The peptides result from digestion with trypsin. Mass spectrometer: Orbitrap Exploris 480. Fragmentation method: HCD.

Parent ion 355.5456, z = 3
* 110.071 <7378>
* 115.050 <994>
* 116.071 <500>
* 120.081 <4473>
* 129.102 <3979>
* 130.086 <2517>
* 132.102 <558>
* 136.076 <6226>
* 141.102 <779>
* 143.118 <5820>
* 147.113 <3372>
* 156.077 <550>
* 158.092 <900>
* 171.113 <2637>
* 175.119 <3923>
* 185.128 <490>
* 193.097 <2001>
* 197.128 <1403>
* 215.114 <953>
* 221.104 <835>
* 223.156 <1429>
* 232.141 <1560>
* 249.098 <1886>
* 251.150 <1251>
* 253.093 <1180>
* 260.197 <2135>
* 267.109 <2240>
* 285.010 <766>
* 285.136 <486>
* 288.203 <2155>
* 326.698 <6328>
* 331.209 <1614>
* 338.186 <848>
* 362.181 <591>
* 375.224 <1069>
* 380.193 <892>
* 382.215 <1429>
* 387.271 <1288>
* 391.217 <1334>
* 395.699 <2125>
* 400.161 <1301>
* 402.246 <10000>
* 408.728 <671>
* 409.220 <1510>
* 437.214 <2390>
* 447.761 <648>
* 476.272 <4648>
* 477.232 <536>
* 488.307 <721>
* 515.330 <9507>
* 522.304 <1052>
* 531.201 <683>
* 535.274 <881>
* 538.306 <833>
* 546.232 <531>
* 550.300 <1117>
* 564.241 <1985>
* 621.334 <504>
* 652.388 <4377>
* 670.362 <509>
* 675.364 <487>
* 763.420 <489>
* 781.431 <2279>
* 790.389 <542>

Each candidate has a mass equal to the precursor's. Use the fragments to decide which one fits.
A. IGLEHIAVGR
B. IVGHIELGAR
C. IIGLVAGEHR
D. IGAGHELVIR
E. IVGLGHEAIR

Option A, IGLEHIAVGR.

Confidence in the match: 99%
Interpreted peaks:
- 110.07: immonium H
- 143.12: a2
- 158.09: y1-NH3
- 171.11: b2
- 175.12: y1
- 185.13: internal IA
- 215.11: y2-NH3
- 223.16: internal HI-CO
- 232.14: y2
- 249.10: internal EH-H2O
- 251.15: internal HI
- 267.11: internal EH
- 326.70: y6++
- 331.21: y3
- 362.18: internal LEH-H2O
- 380.19: internal LEH
- 382.22: y7-H2O++
- 391.22: y7++
- 402.25: y4
- 437.21: internal GLEH
- 447.76: y8++
- 476.27: y9++
- 515.33: y5
- 522.30: a5
- 550.30: b5
- 652.39: y6
- 763.42: y7-H2O
- 781.43: y7